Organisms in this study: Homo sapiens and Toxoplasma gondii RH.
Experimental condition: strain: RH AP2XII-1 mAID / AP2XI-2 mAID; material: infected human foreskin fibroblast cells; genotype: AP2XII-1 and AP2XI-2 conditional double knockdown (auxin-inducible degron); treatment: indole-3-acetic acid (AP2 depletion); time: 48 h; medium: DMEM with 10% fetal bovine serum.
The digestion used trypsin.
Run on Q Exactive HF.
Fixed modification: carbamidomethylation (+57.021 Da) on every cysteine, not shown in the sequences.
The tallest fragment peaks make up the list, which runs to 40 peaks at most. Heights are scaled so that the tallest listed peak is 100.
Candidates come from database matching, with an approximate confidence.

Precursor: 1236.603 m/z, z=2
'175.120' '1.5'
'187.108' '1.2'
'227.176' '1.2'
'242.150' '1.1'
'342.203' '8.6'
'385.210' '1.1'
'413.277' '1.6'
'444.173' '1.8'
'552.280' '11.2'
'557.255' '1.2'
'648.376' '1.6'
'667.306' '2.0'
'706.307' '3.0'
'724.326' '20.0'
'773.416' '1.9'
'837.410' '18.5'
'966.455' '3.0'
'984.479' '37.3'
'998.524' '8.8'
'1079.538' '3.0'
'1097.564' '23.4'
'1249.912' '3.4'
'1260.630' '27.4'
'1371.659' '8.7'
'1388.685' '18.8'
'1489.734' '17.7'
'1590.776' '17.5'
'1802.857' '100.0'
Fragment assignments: 175.12 is y1+, 552.28 is y4+, 667.31 is y5+, 724.33 is y6+, 837.41 is y7+, 984.48 is y8+, 1097.56 is y9+, 1260.63 is y10+, 1388.69 is y11+, 1489.73 is y12+, 1590.78 is y13+, 1802.86 is y15+, 227.18 is b2+, 342.20 is b3+, 1371.66 is y11-NH3+, 385.21 is internal-LDVG, 706.31 is internal-PDTTQY
Peptide call: LLDVGGDPDTTQYLFLGDYVDR
P(correct): 99%
Modifications: none
Elemental formula: C111H166N26O38
Intensity explained: 92%
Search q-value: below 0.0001
Measured neutral mass: 2471.191 Da
Order taken from the database: V4-D7, P8-D9, Y19-D21